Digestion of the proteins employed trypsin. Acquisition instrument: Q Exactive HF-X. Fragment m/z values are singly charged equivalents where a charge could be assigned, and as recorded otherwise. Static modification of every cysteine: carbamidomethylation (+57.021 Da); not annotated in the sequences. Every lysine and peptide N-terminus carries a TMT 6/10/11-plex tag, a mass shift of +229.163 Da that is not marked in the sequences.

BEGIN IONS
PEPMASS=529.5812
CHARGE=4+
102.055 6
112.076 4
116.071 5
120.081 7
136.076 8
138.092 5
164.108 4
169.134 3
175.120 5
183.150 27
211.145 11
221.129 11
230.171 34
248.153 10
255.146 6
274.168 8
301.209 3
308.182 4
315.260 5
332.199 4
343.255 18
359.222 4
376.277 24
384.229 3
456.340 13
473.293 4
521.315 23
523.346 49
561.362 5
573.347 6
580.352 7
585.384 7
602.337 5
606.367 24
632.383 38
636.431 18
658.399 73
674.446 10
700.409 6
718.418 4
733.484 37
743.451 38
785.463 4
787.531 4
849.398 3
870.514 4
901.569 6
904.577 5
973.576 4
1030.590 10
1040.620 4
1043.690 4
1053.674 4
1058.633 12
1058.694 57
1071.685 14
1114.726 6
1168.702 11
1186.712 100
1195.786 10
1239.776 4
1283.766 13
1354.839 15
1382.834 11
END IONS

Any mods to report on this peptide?
No, none.

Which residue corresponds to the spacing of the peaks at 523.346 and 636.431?
Delta = 113.085; match: leucine or isoleucine (L/I) (residue mass 113.084).

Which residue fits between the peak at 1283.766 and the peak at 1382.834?
Taking the difference yields 99.068, in agreement with valine (V), residue mass 99.068.

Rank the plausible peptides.
LLEEKDPVPLFK (almost certain)

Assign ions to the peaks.
immonium E 102.06
immonium F 120.08
whole tag 230.17
a1 315.26
b1 343.26
y1 376.28
b2 456.34
y2 523.35
b3 585.38
internal EKD 602.34
y3 636.43
y4 733.48
a5 1043.69
b5-H2O 1053.67
b5 1071.69
b6-H2O 1168.70
b6 1186.71
b7 1283.77
a8 1354.84
b8 1382.83

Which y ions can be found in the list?
y1, y2, y3 and y4.